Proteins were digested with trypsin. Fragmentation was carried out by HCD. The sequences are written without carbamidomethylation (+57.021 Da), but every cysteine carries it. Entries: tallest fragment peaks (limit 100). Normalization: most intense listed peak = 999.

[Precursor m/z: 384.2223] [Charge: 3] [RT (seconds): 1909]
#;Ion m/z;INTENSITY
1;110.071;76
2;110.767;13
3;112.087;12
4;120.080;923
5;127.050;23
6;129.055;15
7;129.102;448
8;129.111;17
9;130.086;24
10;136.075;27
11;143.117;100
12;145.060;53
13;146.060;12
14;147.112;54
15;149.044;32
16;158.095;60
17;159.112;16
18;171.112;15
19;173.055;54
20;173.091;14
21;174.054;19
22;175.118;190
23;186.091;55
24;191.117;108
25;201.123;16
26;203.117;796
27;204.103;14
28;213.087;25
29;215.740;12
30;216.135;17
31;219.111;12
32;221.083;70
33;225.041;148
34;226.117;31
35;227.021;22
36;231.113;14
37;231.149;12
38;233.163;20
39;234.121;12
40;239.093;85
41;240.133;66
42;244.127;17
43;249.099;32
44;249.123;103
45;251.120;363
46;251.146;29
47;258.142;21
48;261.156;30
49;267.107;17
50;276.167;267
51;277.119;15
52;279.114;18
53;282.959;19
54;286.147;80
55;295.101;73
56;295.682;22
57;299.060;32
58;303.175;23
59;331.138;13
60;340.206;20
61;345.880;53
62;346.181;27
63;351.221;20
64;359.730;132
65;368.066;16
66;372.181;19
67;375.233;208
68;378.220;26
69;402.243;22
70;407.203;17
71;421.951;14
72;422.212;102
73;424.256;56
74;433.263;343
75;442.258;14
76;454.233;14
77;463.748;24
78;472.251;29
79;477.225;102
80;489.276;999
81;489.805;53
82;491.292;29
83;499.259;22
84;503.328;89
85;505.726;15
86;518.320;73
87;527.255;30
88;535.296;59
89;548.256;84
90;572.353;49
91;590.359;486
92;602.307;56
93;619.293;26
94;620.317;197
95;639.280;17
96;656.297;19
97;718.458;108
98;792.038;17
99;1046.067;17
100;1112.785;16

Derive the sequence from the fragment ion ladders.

The precursor, m/z 384.2223 with charge state 3+, has neutral mass 1149.645 Da.

y series, read from the C-terminus, beginning at water plus a proton (19.018):
y1 175.118: +156.100 = R
y2 276.167: +101.049 = T
y3 375.233: +99.066 = V
y4 503.328: +128.095 = K
y5 590.359: +87.031 = S
y6 718.458: +128.099 = K
Delta (MH+ - last y): 432.19 = residues not identified by this step

Partial sequence: (432.19 Da)KSKVTR.

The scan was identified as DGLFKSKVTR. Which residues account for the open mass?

432.19 Da is DGLF, whose residues add up to 432.201.
Calculated mass 1149.651 Da; observed 1149.645 Da.

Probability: 0.99
Peak identities: 112.087 [imm R-NH3] | 120.080 [imm F] | 129.111 [imm R] | 145.060 [a2] | 173.055 [b2] | 175.118 [y1] | 258.142 [a3] | 276.167 [y2] | 295.682 [y5^2] | 345.880 [y9^3] | 351.221 [y6-NH3^2] | 359.730 [y6^2] | 375.233 [y3] | 378.220 [parent-H2O^3] | 424.256 [y7-H2O^2] | 433.263 [y7^2] | 489.805 [y8^2] | 491.292 [int FKSK] | 503.328 [y4] | 518.320 [y9^2] | 572.353 [y5-H2O] | 590.359 [y5] | 718.458 [y6]